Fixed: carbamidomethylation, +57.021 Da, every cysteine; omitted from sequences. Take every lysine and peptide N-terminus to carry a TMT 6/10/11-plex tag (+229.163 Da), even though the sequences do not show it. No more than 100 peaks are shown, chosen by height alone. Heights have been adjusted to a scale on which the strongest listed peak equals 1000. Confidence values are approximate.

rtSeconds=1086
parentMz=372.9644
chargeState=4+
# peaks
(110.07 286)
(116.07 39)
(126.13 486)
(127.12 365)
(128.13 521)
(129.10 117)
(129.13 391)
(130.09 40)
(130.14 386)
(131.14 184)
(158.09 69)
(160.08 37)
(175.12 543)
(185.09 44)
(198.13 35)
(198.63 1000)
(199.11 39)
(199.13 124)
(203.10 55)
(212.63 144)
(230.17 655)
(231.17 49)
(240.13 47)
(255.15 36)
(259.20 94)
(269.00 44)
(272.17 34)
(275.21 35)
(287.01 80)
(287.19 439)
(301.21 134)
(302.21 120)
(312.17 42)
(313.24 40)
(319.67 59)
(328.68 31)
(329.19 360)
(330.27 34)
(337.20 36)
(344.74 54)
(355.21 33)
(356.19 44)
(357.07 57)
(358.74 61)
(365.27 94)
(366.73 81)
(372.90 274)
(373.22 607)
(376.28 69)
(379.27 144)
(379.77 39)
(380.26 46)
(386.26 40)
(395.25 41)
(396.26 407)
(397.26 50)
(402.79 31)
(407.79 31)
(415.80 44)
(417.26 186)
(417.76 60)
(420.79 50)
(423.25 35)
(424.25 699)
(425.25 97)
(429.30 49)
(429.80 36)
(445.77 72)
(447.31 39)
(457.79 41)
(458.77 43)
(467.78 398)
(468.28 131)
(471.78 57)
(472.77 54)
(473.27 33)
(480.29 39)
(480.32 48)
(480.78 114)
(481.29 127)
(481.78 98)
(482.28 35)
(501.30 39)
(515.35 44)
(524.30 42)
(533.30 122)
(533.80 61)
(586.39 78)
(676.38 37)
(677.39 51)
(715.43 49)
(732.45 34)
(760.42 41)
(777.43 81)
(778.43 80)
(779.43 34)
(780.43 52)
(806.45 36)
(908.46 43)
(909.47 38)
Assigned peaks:
110.07 → immonium H
126.13 → reporter
127.12 → reporter
128.13 → reporter
129.13 → reporter
130.14 → reporter
131.14 → reporter
158.09 → y1-NH3
175.12 → y1
185.09 → internal-TT-H2O
203.10 → internal-TT
212.63 → b2^2
230.17 → tag ion
231.17 → tag ion M+1
259.20 → a1
287.19 → b1
319.67 → b4-H2O^2
328.68 → b4^2
366.73 → y4^2
396.26 → a2
397.26 → a2 M+1
417.26 → y5^2
417.76 → y5^2 M+1
424.25 → b2
425.25 → b2 M+1
429.30 → internal-AK
458.77 → y6-H2O^2
467.78 → y6^2
468.28 → y6^2 M+1
515.35 → y2-NH3
524.30 → y7-H2O^2
533.30 → y7^2
533.80 → y7^2 M+1
586.39 → y3-NH3
715.43 → y4-NH3
Possible peptides:
1. GHMTTEAKR [0.99]
Mods: only the fixed ones; Elemental formula: C57[13C]8H111N17[15N]2O18S; Monoisotopic mass: 1487.8284 Da; Share of listed intensity explained: 57%; Backbone bonds with an ion: 6 of 8; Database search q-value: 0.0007; From protein: Cell division cycle 5-like protein (CDC5L, Q99459); Measured neutral mass: 1487.828 Da

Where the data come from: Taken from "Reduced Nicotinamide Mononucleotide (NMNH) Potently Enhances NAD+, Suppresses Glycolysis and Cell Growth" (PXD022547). Organism of origin: Homo sapiens. The proteins underwent trypsin digestion. Fragmentation by HCD; spectra measured on Orbitrap Fusion Lumos.